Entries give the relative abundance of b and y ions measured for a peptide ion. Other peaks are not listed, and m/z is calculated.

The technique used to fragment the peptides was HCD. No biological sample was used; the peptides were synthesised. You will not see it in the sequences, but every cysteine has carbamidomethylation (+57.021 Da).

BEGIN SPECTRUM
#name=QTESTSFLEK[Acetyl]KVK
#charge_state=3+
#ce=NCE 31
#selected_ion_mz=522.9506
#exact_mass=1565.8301
• 147.113 [38] "y1"
• 230.114 [4] "b2"
• 246.181 [16] "y2"
• 272.694 [6] "y4(2+)"
• 374.276 [17] "y3"
• 393.758 [34] "y6(2+)"
• 467.292 [41] "y7(2+)"
• 510.808 [55] "y8(2+)"
• 544.382 [50] "y4"
• 561.332 [46] "y9(2+)"
• 604.848 [100] "y10(2+)"
• 669.369 [60] "y11(2+)"
• 673.424 [93] "y5"
• 719.893 [8] "y12(2+)"
• 786.508 [78] "y6"
• 933.577 [33] "y7"
• 1020.609 [34] "y8"
END SPECTRUM

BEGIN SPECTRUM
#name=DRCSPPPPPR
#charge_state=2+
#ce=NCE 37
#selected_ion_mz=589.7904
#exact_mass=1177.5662
• 175.119 [14] "y1"
• 272.135 [11] "b2"
• 272.172 [6] "y2"
• 282.169 [5] "y5(2+)"
• 308.629 [30] "b5(2+)"
• 330.695 [17] "y6(2+)"
• 357.155 [58] "b6(2+)"
• 369.224 [10] "y3"
• 405.682 [19] "b7(2+)"
• 432.166 [5] "b3"
• 454.208 [6] "b8(2+)"
• 466.277 [18] "y4"
• 519.198 [17] "b4"
• 532.277 [100] "y9(2+)"
• 563.330 [23] "y5"
• 616.251 [3] "b5"
• 660.383 [46] "y6"
• 713.304 [7] "b6"
• 747.415 [20] "y7"
• 810.356 [9] "b7"
• 907.445 [21] "y8"
• 1004.462 [5] "b9"
END SPECTRUM

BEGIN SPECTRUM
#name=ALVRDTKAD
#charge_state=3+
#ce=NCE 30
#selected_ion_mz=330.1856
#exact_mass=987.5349
• 134.045 [41] "y1"
• 185.128 [15] "b2"
• 205.082 [55] "y2"
• 333.177 [6] "y3"
• 353.180 [8] "y6(2+)"
• 392.737 [41] "b7(2+)"
• 402.714 [100] "y7(2+)"
• 434.225 [9] "y4"
• 459.256 [33] "y8(2+)"
• 549.251 [4] "y5"
• 705.353 [5] "y6"
• 804.421 [3] "y7"
END SPECTRUM

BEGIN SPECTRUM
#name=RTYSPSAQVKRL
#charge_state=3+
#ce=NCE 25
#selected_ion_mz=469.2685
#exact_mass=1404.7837
• 132.102 [2] "y1"
• 254.629 [3] "b4(2+)"
• 258.187 [13] "y4(2+)"
• 288.203 [14] "y2"
• 303.156 [5] "b5(2+)"
• 322.216 [16] "y5(2+)"
• 346.672 [12] "b6(2+)"
• 357.735 [42] "y6(2+)"
• 382.190 [13] "b7(2+)"
• 416.298 [74] "y3"
• 421.219 [12] "b3"
• 446.220 [13] "b8(2+)"
• 449.777 [23] "y8(2+)"
• 493.293 [8] "y9(2+)"
• 508.251 [90] "b4"
• 515.366 [100] "y4"
• 574.825 [3] "y10(2+)"
• 643.425 [81] "y5"
• 692.336 [77] "b6"
• 714.462 [38] "y6"
• 763.373 [59] "b7"
• 801.494 [23] "y7"
• 891.432 [32] "b8"
• 898.547 [4] "y8"
• 990.500 [4] "b9"
END SPECTRUM

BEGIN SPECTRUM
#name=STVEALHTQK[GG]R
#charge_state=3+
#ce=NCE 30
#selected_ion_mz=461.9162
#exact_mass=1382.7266
• 175.119 [9] "y1"
• 189.087 [23] "b2"
• 288.155 [1] "b3"
• 392.215 [28] "y5(2+)"
• 417.257 [3] "y2"
• 448.757 [12] "y6(2+)"
• 484.275 [30] "y7(2+)"
• 545.315 [9] "y3"
• 548.797 [67] "y8(2+)"
• 598.331 [100] "y9(2+)"
• 605.315 [1] "b10(2+)"
• 646.363 [32] "y4"
• 648.855 [9] "y10(2+)"
• 783.422 [22] "y5"
• 896.506 [5] "y6"
• 967.543 [5] "y7"
• 1096.586 [2] "y8"
END SPECTRUM

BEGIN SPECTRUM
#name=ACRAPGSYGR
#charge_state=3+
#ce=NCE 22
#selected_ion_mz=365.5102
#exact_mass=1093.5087
• 194.592 [8] "b3(2+)"
• 230.110 [15] "b4(2+)"
• 232.075 [4] "b2"
• 232.140 [20] "y2"
• 241.622 [5] "y4(2+)"
• 278.637 [14] "b5(2+)"
• 307.147 [15] "b6(2+)"
• 318.659 [16] "y6(2+)"
• 350.663 [8] "b7(2+)"
• 388.176 [13] "b3"
• 395.204 [29] "y3"
• 432.228 [53] "y8(2+)"
• 459.213 [36] "b4"
• 482.236 [26] "y4"
• 512.243 [100] "y9(2+)"
• 539.257 [40] "y5"
• 613.287 [9] "b6"
• 636.310 [13] "y6"
• 700.320 [5] "b7"
END SPECTRUM

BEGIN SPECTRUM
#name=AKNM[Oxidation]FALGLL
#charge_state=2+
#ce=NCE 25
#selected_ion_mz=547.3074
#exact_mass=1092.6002
• 132.102 [34] "y1"
• 200.139 [6] "b2"
• 245.186 [19] "y2"
• 302.207 [22] "y3"
• 415.292 [11] "y4"
• 425.218 [40] "b8(2+)"
• 461.218 [5] "b4"
• 481.760 [100] "b9(2+)"
• 486.329 [5] "y5"
• 608.286 [9] "b5"
• 633.397 [6] "y6"
• 679.323 [16] "b6"
• 792.407 [45] "b7"
• 849.429 [82] "b8"
• 894.475 [6] "y8"
• 962.513 [58] "b9"
END SPECTRUM

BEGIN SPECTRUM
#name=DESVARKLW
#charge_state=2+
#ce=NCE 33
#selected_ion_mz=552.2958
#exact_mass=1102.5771
• 205.097 [63] "y1"
• 245.077 [100] "b2"
• 318.181 [23] "y2"
• 332.109 [37] "b3"
• 337.211 [5] "y5(2+)"
• 386.745 [14] "y6(2+)"
• 393.709 [2] "b7(2+)"
• 430.261 [76] "y7(2+)"
• 431.177 [2] "b4"
• 446.276 [6] "y3"
• 450.251 [59] "b8(2+)"
• 494.782 [30] "y8(2+)"
• 602.377 [8] "y4"
• 658.315 [4] "b6"
• 673.414 [44] "y5"
• 772.483 [19] "y6"
• 786.410 [25] "b7"
• 859.515 [50] "y7"
• 899.495 [15] "b8"
END SPECTRUM

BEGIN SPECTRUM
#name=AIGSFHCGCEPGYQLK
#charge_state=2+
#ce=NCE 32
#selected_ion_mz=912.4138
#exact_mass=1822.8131
• 147.113 [25] "y1"
• 185.128 [14] "b2"
• 242.150 [10] "b3"
• 260.197 [38] "y2"
• 329.182 [9] "b4"
• 388.255 [21] "y3"
• 476.250 [2] "b5"
• 551.319 [11] "y4"
• 560.221 [2] "b10(2+)"
• 608.340 [8] "y5"
• 608.747 [4] "b11(2+)"
• 613.309 [31] "b6"
• 637.258 [10] "b12(2+)"
• 674.792 [46] "y11(2+)"
• 705.393 [100] "y6"
• 718.790 [11] "b13(2+)"
• 748.326 [10] "y12(2+)"
• 773.340 [19] "b7"
• 782.819 [7] "b14(2+)"
• 791.842 [7] "y13(2+)"
• 820.353 [44] "y14(2+)"
• 830.361 [8] "b8"
• 834.436 [7] "y7"
• 839.361 [5] "b15(2+)"
• 876.895 [8] "y15(2+)"
• 990.392 [19] "b9"
• 994.466 [8] "y8"
• 1051.488 [38] "y9"
• 1119.435 [71] "b10"
• 1211.518 [46] "y10"
• 1216.487 [3] "b11"
• 1273.509 [21] "b12"
• 1348.577 [28] "y11"
• 1436.572 [23] "b13"
• 1495.646 [4] "y12"
• 1564.631 [16] "b14"
• 1639.699 [7] "y14"
• 1677.715 [3] "b15"
END SPECTRUM

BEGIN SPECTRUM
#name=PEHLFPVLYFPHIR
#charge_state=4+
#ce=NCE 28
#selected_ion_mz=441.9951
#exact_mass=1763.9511
• 175.119 [7] "y1"
• 182.584 [1] "b3(2+)"
• 213.135 [5] "y3(2+)"
• 227.103 [1] "b2"
• 239.126 [5] "b4(2+)"
• 261.661 [24] "y4(2+)"
• 278.154 [4] "y6(3+)"
• 288.203 [7] "y2"
• 312.661 [15] "b5(2+)"
• 335.195 [19] "y5(2+)"
• 361.187 [17] "b6(2+)"
• 364.162 [58] "b3"
• 381.222 [93] "y9(3+)"
• 410.721 [4] "b7(2+)"
• 416.727 [13] "y6(2+)"
• 425.262 [12] "y3"
• 430.245 [3] "y10(3+)"
• 467.263 [3] "b8(2+)"
• 473.269 [42] "y7(2+)"
• 477.246 [71] "b4"
• 522.315 [100] "y4"
• 522.803 [10] "y8(2+)"
• 571.329 [32] "y9(2+)"
• 624.314 [39] "b5"
• 669.383 [51] "y5"
• 721.367 [1] "b6"
• 820.435 [7] "b7"
• 832.446 [50] "y6"
• 834.456 [5] "y13(2+)"
• 933.519 [5] "b8"
• 945.531 [43] "y7"
• 1044.599 [7] "y8"
END SPECTRUM

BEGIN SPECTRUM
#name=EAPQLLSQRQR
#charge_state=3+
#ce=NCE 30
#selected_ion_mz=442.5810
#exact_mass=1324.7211
• 175.119 [5] "y1"
• 201.087 [3] "b2"
• 303.178 [2] "y2"
• 337.688 [12] "y5(2+)"
• 394.230 [26] "y6(2+)"
• 450.772 [71] "y7(2+)"
• 514.802 [76] "y8(2+)"
• 563.328 [100] "y9(2+)"
• 598.847 [2] "y10(2+)"
• 674.369 [2] "y5"
END SPECTRUM

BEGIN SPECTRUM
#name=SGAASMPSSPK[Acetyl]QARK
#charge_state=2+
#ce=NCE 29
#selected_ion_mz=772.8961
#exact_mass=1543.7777
• 216.098 [10] "b3"
• 287.135 [7] "b4"
• 374.167 [7] "b5"
• 374.251 [1] "y3"
• 505.208 [4] "b6"
• 520.796 [20] "y9(2+)"
• 586.316 [7] "y10(2+)"
• 629.832 [3] "y11(2+)"
• 665.351 [2] "y12(2+)"
• 700.869 [1] "y13(2+)"
• 769.468 [8] "y6"
• 856.500 [5] "y7"
• 943.532 [6] "y8"
• 1040.585 [100] "y9"
• 1171.625 [12] "y10"
• 1258.657 [10] "y11"
• 1329.694 [1] "y12"
END SPECTRUM

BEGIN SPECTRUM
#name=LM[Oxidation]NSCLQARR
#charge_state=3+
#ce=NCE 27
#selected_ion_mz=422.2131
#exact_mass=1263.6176
• 175.119 [3] "y1"
• 261.127 [4] "b2"
• 322.204 [1] "y5(2+)"
• 402.219 [3] "y6(2+)"
• 445.735 [12] "y7(2+)"
• 502.756 [100] "y8(2+)"
• 576.274 [47] "y9(2+)"
END SPECTRUM